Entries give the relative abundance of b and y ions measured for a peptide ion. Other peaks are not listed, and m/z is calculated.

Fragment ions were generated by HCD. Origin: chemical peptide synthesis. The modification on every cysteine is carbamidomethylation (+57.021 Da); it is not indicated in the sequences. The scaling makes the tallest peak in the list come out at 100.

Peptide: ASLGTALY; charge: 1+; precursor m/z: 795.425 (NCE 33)
(159.076 37) (b2)
(182.081 23) (y1)
(272.160 50) (b3)
(295.165 73) (y2)
(329.182 43) (b4)
(366.202 23) (y3)
(430.230 63) (b5)
(501.267 100) (b6)
(524.271 7) (y5)
(614.351 17) (b7)
(637.356 7) (y6)

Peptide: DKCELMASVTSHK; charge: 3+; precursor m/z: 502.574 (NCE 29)
(147.113 11) (y1)
(236.629 5) (y4++)
(244.129 5) (b2)
(267.105 1) (b4++)
(284.172 15) (y2)
(286.164 8) (y5++)
(323.647 8) (b5++)
(329.680 26) (y6++)
(365.198 26) (y7++)
(371.204 19) (y3)
(389.167 7) (b6++)
(404.160 6) (b3)
(424.686 6) (b7++)
(430.718 8) (y8++)
(468.202 2) (b8++)
(472.251 81) (y4)
(487.260 2) (y9++)
(533.202 28) (b4)
(551.782 6) (y10++)
(568.260 2) (b10++)
(571.320 41) (y5)
(631.797 13) (y11++)
(646.286 75) (b5)
(658.352 100) (y6)
(729.389 93) (y7)
(777.327 35) (b6)
(848.364 16) (b7)
(860.429 21) (y8)
(935.396 10) (b8)
(973.514 4) (y9)

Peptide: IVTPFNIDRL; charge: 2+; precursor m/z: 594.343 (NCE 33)
(132.102 6) (y1)
(213.160 41) (b2)
(288.203 11) (y2)
(314.207 9) (b3)
(403.230 7) (y3)
(437.743 33) (y7++)
(488.267 17) (y8++)
(516.314 10) (y4)
(528.795 6) (b9++)
(630.357 31) (y5)
(777.425 33) (y6)
(874.478 100) (y7)
(975.526 55) (y8)
(1074.594 10) (y9)

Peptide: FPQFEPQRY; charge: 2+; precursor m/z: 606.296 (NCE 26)
(182.081 2) (y1)
(245.128 10) (b2)
(282.150 3) (y4++)
(338.182 2) (y2)
(373.187 10) (b3)
(466.241 1) (y3)
(484.235 7) (y7++)
(515.759 5) (b8++)
(520.255 5) (b4)
(532.762 100) (y8++)
(563.294 35) (y4)
(649.298 10) (b5)
(692.336 16) (y5)
(839.405 32) (y6)
(967.463 26) (y7)
(1064.516 4) (y8)

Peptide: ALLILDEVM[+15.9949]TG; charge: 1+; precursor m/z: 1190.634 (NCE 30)
(185.128 26) (b2)
(298.213 100) (b3)
(324.122 16) (y3)
(411.297 59) (b4)
(423.191 6) (y4)
(524.381 12) (b5)
(639.408 15) (b6)
(768.450 22) (b7)
(867.519 15) (b8)

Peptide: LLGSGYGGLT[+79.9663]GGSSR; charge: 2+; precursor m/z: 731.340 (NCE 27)
(175.119 6) (y1)
(227.175 43) (b2)
(262.151 4) (y2)
(284.197 19) (b3)
(349.183 5) (y3)
(371.229 11) (b4)
(406.204 7) (y4)
(428.250 8) (b5)
(463.226 30) (y5)
(517.719 8) (y10++)
(589.746 15) (y12++)
(591.314 14) (b6)
(618.256 63) (y13++)
(644.240 12) (y6)
(648.335 4) (b7)
(674.798 40) (y14++)
(757.324 8) (y7)
(814.345 27) (y8)
(818.441 6) (b9)
(871.367 94) (y9)
(1034.430 22) (y10)
(1091.452 48) (y11)
(1178.484 17) (y12)
(1235.505 100) (y13)
(1348.589 5) (y14)

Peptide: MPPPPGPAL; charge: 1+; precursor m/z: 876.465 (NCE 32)
(229.101 3) (b2)
(300.192 7) (y3)
(326.153 24) (b3)
(357.213 5) (y4)
(423.206 7) (b4)
(454.266 23) (y5)
(551.319 91) (y6)
(577.280 3) (b6)
(648.372 100) (y7)
(745.424 31) (y8)

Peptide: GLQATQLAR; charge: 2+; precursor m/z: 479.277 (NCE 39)
(171.113 29) (b2)
(175.119 45) (y1)
(246.156 26) (y2)
(299.171 12) (b3)
(359.240 31) (y3)
(370.208 3) (b4)
(487.299 26) (y4)
(588.346 68) (y5)
(659.383 100) (y6)
(787.442 50) (y7)

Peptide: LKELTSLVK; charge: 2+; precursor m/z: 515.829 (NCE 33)
(147.113 26) (y1)
(242.186 16) (b2)
(246.181 11) (y2)
(359.265 5) (y3)
(371.229 12) (b3)
(446.297 7) (y4)
(459.287 39) (y8++)
(547.345 16) (y5)
(660.429 30) (y6)
(672.393 7) (b6)
(785.477 3) (b7)
(789.472 100) (y7)
(884.545 1) (b8)
(917.567 13) (y8)

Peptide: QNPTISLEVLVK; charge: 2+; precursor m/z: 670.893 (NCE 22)
(147.113 7) (y1)
(243.109 53) (b2)
(246.181 4) (y2)
(359.265 6) (y3)
(458.334 4) (y4)
(549.842 66) (y10++)
(554.293 3) (b5)
(587.376 8) (y5)
(606.864 6) (y11++)
(700.460 9) (y6)
(787.492 81) (y7)
(900.576 15) (y8)
(1001.624 8) (y9)
(1098.677 100) (y10)

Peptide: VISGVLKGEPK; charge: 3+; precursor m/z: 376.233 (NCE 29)
(147.113 16) (y1)
(213.160 13) (b2)
(244.166 100) (y2)
(279.666 1) (y5++)
(336.208 9) (y6++)
(357.213 13) (b4)
(385.742 7) (y7++)
(414.253 19) (y8++)
(430.230 32) (y4)
(457.769 67) (y9++)
(514.311 14) (y10++)
(558.325 36) (y5)
(770.477 6) (y7)
(827.499 17) (y8)
(914.531 25) (y9)

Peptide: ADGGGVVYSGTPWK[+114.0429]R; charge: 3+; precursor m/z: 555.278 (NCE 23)
(175.119 5) (y1)
(187.071 39) (b2)
(244.093 6) (b3)
(301.114 4) (b4)
(350.698 43) (y4++)
(358.136 2) (b5)
(401.222 4) (y5++)
(417.257 3) (y2)
(429.733 3) (y6++)
(457.204 8) (b6)
(473.249 8) (y7++)
(554.780 39) (y8++)
(556.273 8) (b7)
(603.336 5) (y3)
(604.315 51) (y9++)
(653.849 9) (y10++)
(682.359 23) (y11++)
(700.389 62) (y4)
(710.870 12) (y12++)
(719.336 4) (b8)
(739.381 100) (y13++)
(796.894 27) (y14++)
(801.437 5) (y5)
(858.458 15) (y6)
(863.389 4) (b10)
(945.490 20) (y7)
(964.437 3) (b11)
(1108.553 15) (y8)
(1207.622 4) (y9)